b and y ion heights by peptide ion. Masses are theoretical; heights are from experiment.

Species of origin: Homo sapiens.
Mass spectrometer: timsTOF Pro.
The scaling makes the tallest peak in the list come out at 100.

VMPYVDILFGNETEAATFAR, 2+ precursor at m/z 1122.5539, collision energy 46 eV
(393.224, 44) (y3+)
(491.232, 90) (b4+)
(494.272, 47) (y4+)
(565.309, 48) (y5+)
(590.301, 81) (b5+)
(636.346, 82) (y6+)
(705.328, 41) (b6+)
(765.389, 40) (y7+)
(818.412, 62) (b7+)
(866.437, 82) (y8+)
(931.496, 68) (b8+)
(995.479, 28) (y9+)
(1078.564, 56) (b9+)
(1109.522, 69) (y10+)
(1135.586, 32) (b10+)
(1166.544, 100) (y11+)
(1249.629, 28) (b11+)
(1313.612, 56) (y12+)
(1426.696, 22) (y13+)
(1479.719, 24) (b13+)
(1539.780, 38) (y14+)
(1654.807, 27) (y15+)
(1679.799, 40) (b15+)

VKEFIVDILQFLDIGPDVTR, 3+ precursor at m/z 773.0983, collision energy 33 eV
(228.171, 5) (b2+)
(375.235, 74) (y3+)
(436.727, 76) (y8++)
(472.776, 58) (b8++)
(490.262, 54) (y4+)
(587.315, 35) (y5+)
(593.348, 57) (b10++)
(617.366, 64) (b5+)
(630.833, 100) (y11++)
(644.336, 67) (y6+)
(666.882, 50) (b11++)
(716.434, 34) (b6+)
(757.420, 15) (y7+)
(831.461, 42) (b7+)
(872.447, 45) (y8+)
(944.545, 46) (b8+)
(985.531, 54) (y9+)
(1057.629, 45) (b9+)
(1132.600, 26) (y10+)
(1185.688, 33) (b10+)
(1332.756, 69) (b11+)
(1673.951, 5) (b14+)

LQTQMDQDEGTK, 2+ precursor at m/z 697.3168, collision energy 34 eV
(434.225, 100) (y4+)
(471.256, 74) (b4+)
(549.251, 59) (y5+)
(677.310, 79) (y6+)
(792.337, 64) (y7+)
(923.378, 39) (y8+)
(1051.436, 75) (y9+)
(1152.484, 77) (y10+)

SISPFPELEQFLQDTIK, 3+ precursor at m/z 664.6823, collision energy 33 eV
(604.330, 100) (y5+)
(717.414, 82) (y6+)
(730.885, 93) (y12++)
(864.483, 51) (y7+)
(992.541, 49) (y8+)
(1000.499, 86) (b9+)
(1234.668, 66) (y10+)

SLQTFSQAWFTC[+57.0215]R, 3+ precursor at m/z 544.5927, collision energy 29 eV
(436.197, 32) (y3+)
(583.266, 100) (y4+)
(664.330, 38) (b6+)
(769.345, 14) (y5+)
(840.382, 28) (y6+)
(1055.473, 48) (y8+)
(1202.541, 58) (y9+)

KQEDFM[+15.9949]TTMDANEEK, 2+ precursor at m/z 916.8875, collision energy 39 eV
(501.230, 100) (b4+)
(590.278, 80) (y5+)
(705.305, 22) (y6+)
(896.382, 75) (b7+)
(937.393, 27) (y8+)
(997.430, 37) (b8+)
(1038.441, 17) (y9+)
(1128.470, 64) (b9+)
(1243.497, 66) (b10+)
(1332.545, 67) (y11+)
(1557.620, 23) (b13+)
(1686.662, 22) (b14+)

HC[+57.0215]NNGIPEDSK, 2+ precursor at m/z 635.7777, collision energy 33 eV
(298.097, 52) (b2+)
(526.183, 36) (b4+)
(575.267, 66) (y5+)
(583.204, 58) (b5+)
(696.288, 100) (b6+)
(1124.443, 29) (b10+)
(1133.489, 34) (y10+)

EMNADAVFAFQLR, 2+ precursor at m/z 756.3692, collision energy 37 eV
(446.170, 59) (b4+)
(563.330, 57) (y4+)
(634.367, 43) (y5+)
(731.303, 37) (b7+)
(781.436, 100) (y6+)
(880.504, 48) (y7+)
(951.541, 66) (y8+)
(1066.568, 39) (y9+)
(1251.648, 52) (y11+)

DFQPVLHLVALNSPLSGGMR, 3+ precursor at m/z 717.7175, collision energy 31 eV
(359.189, 48) (y7++)
(391.161, 87) (b3+)
(402.705, 96) (y8++)
(420.202, 27) (y4+)
(507.234, 39) (y5+)
(560.811, 56) (b10++)
(617.353, 13) (b11++)
(620.318, 58) (y6+)
(700.366, 48) (b6+)
(717.371, 85) (y7+)
(717.891, 43) (b13++)
(782.935, 25) (y15++)
(804.403, 49) (y8+)
(837.425, 23) (b7+)
(880.996, 100) (y17++)
(918.446, 47) (y9+)
(945.025, 30) (y18++)
(950.509, 53) (b8+)
(1031.530, 30) (y10+)
(1049.578, 38) (b9+)
(1102.567, 33) (y11+)
(1120.615, 13) (b10+)
(1201.636, 24) (y12+)
(1233.699, 25) (b11+)

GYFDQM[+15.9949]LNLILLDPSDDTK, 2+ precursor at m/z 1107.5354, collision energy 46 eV
(565.246, 31) (y5+)
(611.246, 36) (b5+)
(662.299, 43) (y6+)
(777.326, 100) (y7+)
(871.365, 21) (b7+)
(890.410, 11) (y8+)
(985.408, 17) (b8+)
(1003.494, 49) (y9+)
(1116.578, 61) (y10+)
(1211.577, 47) (b10+)

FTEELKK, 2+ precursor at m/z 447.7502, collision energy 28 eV
(275.208, 45) (y2+)
(378.166, 38) (b3+)
(388.292, 35) (y3+)
(507.209, 55) (b4+)
(517.334, 52) (y4+)
(620.293, 57) (b5+)
(646.377, 84) (y5+)
(747.425, 100) (y6+)